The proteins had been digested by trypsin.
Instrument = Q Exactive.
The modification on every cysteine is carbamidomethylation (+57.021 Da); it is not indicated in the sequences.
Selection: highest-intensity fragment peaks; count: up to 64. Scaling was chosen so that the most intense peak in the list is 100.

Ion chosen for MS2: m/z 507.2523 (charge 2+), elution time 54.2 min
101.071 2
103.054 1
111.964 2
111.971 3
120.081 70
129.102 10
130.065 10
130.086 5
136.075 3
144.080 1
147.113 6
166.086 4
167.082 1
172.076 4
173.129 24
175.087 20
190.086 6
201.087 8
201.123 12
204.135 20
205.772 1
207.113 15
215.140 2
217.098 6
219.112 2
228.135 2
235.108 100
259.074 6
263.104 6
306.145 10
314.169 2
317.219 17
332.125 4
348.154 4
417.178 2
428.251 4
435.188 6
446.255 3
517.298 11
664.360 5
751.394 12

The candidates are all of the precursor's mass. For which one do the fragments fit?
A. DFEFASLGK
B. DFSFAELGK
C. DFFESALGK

The peptide is DFSFAELGK (B). b and y ions with a match: 5 for A, 8 for B and 5 for C.

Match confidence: 99%
Peaks accounted for: 147.113 is y_1, 204.135 is y_2, 317.219 is y_3, 446.255 is y_4, 517.298 is y_5, 664.360 is y_6, 751.394 is y_7, 263.104 is b_2, 129.102 is y_1-H2O, 130.086 is y_1-NH3, 428.251 is y_4-H2O, 332.125 is b_3-H2O, 235.108 is a_2, 201.087 is AE internal, 219.112 is FA internal, 306.145 is SFA internal, 314.169 is AEL internal, 348.154 is FAE internal, 435.188 is SFAE internal, 120.081 is imm F